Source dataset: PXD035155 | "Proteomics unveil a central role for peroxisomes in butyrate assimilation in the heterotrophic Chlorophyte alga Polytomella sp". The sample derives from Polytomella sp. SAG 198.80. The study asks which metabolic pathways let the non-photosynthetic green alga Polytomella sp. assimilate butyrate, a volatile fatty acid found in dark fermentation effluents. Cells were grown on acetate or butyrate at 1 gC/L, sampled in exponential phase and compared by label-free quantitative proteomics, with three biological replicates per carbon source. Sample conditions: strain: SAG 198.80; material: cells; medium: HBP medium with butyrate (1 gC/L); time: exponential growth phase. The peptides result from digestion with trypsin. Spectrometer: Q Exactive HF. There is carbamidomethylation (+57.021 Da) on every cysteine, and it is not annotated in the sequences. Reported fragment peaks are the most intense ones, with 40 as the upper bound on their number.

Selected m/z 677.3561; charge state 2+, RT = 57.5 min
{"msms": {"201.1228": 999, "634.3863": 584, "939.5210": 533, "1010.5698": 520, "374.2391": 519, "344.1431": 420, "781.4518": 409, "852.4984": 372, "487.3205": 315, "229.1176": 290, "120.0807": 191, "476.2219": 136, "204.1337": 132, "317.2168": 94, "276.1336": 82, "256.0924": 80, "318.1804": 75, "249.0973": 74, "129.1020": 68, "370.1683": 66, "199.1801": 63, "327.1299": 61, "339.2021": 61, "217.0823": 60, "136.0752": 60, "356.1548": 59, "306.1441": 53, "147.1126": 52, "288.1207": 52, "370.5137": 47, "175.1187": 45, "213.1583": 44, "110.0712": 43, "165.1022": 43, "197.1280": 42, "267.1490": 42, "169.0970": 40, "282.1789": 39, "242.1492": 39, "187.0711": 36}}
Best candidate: DLDASAFFLGLGK, 0.99
Mods: none
Source protein: TNase-like domain-containing protein (PPAR00522_LOCUS2968, A0A7S0YB02)
Neutral mass: 1352.698 Da
Order not shown by the fragments: D1-L2
Assigned peaks:
120.0807 imm. F
129.1020 y1-H2O+
147.1126 y1+
187.0711 int DA
201.1228 a2+
204.1337 y2+
229.1176 b2+
306.1441 int SAF
317.2168 y3+
318.1804 int FLG
344.1431 b3+
374.2391 y4+
487.3205 y5+
634.3863 y6+
781.4518 y7+
852.4984 y8+
939.5210 y9+
1010.5698 y10+